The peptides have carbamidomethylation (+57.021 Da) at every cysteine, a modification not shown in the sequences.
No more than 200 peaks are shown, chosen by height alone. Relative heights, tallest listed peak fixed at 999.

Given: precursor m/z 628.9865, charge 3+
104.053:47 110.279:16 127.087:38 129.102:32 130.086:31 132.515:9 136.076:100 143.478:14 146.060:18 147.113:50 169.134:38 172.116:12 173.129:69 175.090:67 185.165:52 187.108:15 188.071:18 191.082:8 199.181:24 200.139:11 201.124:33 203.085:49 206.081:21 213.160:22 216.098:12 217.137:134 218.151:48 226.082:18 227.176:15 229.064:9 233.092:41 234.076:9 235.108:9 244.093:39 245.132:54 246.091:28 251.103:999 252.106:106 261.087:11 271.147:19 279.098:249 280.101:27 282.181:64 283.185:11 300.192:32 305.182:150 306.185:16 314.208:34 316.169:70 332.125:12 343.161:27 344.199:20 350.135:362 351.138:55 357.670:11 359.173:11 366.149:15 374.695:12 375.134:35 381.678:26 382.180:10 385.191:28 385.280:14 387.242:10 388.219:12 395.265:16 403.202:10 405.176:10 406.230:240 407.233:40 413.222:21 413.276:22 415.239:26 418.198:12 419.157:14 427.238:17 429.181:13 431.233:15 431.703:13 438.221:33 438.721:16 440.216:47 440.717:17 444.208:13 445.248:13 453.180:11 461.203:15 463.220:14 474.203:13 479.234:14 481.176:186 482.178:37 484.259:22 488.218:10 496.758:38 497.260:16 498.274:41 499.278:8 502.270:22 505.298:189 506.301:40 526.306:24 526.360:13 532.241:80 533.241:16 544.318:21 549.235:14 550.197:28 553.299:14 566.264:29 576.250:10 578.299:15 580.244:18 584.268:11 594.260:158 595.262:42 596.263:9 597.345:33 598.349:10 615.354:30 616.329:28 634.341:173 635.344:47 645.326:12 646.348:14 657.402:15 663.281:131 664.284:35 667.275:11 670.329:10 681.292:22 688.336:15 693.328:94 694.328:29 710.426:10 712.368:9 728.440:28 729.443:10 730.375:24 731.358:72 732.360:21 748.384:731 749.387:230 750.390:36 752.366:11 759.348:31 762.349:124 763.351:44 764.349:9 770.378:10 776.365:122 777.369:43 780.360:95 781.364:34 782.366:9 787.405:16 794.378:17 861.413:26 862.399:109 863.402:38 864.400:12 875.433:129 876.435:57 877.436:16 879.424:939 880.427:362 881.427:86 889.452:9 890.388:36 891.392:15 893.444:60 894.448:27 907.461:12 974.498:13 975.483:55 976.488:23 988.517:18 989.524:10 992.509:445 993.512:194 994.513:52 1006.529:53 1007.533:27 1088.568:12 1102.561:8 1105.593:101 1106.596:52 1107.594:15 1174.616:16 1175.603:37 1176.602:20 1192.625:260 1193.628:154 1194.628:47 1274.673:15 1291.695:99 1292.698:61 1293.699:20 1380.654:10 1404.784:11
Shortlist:
1. DYAMIVSLLMNEVTSAK, 99%
Modifications: none | Calculated monoisotopic mass: 1883.9373 Da | Precursor mass error: +0.2 ppm | Cleavages seen: 15 of 16 | Protein: Chromosome condensation protein dpy-27 (dpy-27, P48996) | Measured neutral mass: 1883.938 Da
Matched peaks: imm M 104.05, y(1)-18 129.10, y(1)-17 130.09, imm Y 136.08, y(1) 147.11, internal AM-28 175.09, internal IV-28 185.17, internal VS 187.11, internal LL-28 199.18, y(2)-18 200.14, y(2)-17 201.12, internal AM 203.09, internal IV 213.16, internal NE-28 216.10, internal MI-28 217.14, y(2) 218.15, internal NE-18 226.08, internal LL 227.18, internal YA 235.11, internal NE 244.09, internal MI 245.13, internal MN 246.09, a(2) 251.10, a(2) 13C 252.11, b(2)-18 261.09, b(2) 279.10, b(2) 13C 280.10, internal IVS-18 282.18, internal IVS-18 13C 283.19, internal IVS 300.19, y(3) 305.18, y(3) 13C 306.19, internal SLL 314.21, internal AMI 316.17, b(3)-18 332.13, internal NEV 343.16, internal MIV 344.20, b(3) 350.14, b(3) 13C 351.14, internal LMN 359.17, internal YAM 366.15, y(7)^2+ 374.70, internal MNE 375.13, y(4)-18 388.22, y(4) 406.23, y(4) 13C 407.23, internal IVSL 413.28, internal AMIV 415.24, internal MIVS 431.23, y(8)-17^2+ 431.70, y(8)^2+ 440.22, y(8)^2+ 13C 440.72, internal NEVT 444.21, internal SLLM 445.25, a(4) 453.18, internal MNEV 474.20, internal YAMI 479.23, b(4) 481.18, b(4) 13C 482.18, internal LMNE 488.22, y(9)^2+ 496.76, y(9)^2+ 13C 497.26, y(5) 505.30, y(5) 13C 506.30, y(10)^2+ 553.30, a(5) 566.26, b(5)-18 576.25, b(5) 594.26, b(5) 13C 595.26, b(5) 13C2 596.26, y(6)-18 616.33, y(6) 634.34, y(6) 13C 635.34, y(12)^2+ 646.35, b(6) 693.33, b(6) 13C 694.33, y(7)-18 730.38, y(7)-17 731.36, y(7)-17 13C 732.36, y(7) 748.38, y(7) 13C 749.39, y(7) 13C2 750.39, a(7) 752.37, b(7)-18 762.35, b(7)-18 13C 763.35, b(7)-18 13C2 764.35, b(7) 780.36, b(7) 13C 781.36, b(7) 13C2 782.37, y(8)-18 861.41, y(8)-17 862.40, y(8)-17 13C 863.40, y(8)-17 13C2 864.40, b(8)-18 875.43, b(8)-18 13C 876.44, b(8)-18 13C2 877.44, y(8) 879.42, y(8) 13C 880.43, y(8) 13C2 881.43, b(8) 893.44, b(8) 13C 894.45, y(9)-18 974.50, y(9)-17 975.48, y(9)-17 13C 976.49, b(9)-18 988.52, b(9)-18 13C 989.52, y(9) 992.51, y(9) 13C 993.51, y(9) 13C2 994.51, b(9) 1006.53, b(9) 13C 1007.53, y(10)-17 1088.57, y(10) 1105.59, y(10) 13C 1106.60, y(10) 13C2 1107.59, y(11)-18 1174.62, y(11)-17 1175.60, y(11)-17 13C 1176.60, y(11) 1192.63, y(11) 13C 1193.63, y(11) 13C2 1194.63, y(12)-17 1274.67, y(12) 1291.70, y(12) 13C 1292.70, y(12) 13C2 1293.70, b(12) 1380.65, y(13) 1404.78

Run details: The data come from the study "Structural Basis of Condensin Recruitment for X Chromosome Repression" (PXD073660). The sample is from Caenorhabditis elegans. Protein digestion was performed with trypsin. Run on Orbitrap Ascend.